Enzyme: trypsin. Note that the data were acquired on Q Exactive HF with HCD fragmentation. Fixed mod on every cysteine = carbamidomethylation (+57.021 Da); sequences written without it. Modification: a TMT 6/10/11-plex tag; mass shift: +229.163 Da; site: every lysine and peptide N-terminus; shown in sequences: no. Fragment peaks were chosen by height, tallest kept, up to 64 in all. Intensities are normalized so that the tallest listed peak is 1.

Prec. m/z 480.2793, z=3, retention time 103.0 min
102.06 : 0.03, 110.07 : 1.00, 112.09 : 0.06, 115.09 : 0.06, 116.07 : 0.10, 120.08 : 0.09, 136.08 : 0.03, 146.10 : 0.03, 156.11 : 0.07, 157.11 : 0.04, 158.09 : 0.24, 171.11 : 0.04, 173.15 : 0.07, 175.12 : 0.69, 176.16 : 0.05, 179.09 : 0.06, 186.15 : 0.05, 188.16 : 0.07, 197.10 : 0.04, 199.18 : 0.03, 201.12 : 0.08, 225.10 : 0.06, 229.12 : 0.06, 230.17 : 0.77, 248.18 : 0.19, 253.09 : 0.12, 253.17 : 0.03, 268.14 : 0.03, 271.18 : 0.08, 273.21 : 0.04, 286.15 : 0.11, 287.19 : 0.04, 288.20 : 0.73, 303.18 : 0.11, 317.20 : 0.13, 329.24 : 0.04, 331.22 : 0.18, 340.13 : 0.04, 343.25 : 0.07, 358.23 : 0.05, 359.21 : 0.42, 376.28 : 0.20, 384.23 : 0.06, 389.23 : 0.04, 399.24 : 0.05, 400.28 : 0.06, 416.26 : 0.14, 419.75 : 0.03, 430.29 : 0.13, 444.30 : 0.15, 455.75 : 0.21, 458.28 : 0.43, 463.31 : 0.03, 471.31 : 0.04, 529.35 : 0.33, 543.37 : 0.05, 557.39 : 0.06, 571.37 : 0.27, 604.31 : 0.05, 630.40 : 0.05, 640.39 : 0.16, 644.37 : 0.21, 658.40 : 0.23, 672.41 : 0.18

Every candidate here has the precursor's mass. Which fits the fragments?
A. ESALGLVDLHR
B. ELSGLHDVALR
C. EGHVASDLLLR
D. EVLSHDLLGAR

D: EVLSHDLLGAR. Number of matched b and y ions: 2 for A, 3 for B, 3 for C and 10 for D.

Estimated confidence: secure, 99%
Peak labels: immonium H at 110.07 | intact tag at 230.17 | y1 at 175.12 | b2 at 458.28 | b1 at 359.21 | y5 at 529.35 | b3 at 571.37 | y1-NH3 at 158.09 | b4 at 658.40 | y6 at 644.37 | b6^2 at 455.75 | a1 at 331.22 | b4-H2O at 640.39 | y4 at 416.26 | a2 at 430.29 | HD internal at 253.09 | y3-NH3 at 286.15 | y3 at 303.18 | LS internal at 201.12 | SH internal at 225.10 | DL internal at 229.12 | immonium R-NH3 at 112.09 | y4-NH3 at 399.24 | a4 at 630.40 | a3 at 543.37 | b5-H2O^2 at 389.23 | SHD internal at 340.13 | LG internal at 171.11 | y1-H2O at 157.11 | SH-CO internal at 197.10 | immonium E at 102.06